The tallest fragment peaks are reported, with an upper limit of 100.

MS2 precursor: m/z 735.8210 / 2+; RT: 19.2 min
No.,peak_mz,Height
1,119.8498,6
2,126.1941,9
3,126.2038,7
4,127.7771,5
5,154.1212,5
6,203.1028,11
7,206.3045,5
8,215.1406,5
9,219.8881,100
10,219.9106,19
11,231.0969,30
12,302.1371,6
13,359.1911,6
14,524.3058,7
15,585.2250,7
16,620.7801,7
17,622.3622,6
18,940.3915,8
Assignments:
* 231.0969 = b2
* 203.1028 = a2
* 940.3915 = y8
* 620.7801 = y11(2+)
* 302.1371 = b3
* 359.1911 = y3
Hits:
1. TEATQDAEEHPDK	highly likely
Modifications: none
Elemental formula: C59H91N17O27
Precursor error: +0.3 ppm
Explained intensity: 27%
Neutral mass: 1469.627 Da

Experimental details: Species of origin: Drosophila melanogaster. Sample details: material: flight muscle. The digestion used trypsin. Run on Q Exactive HF, fragmented with HCD.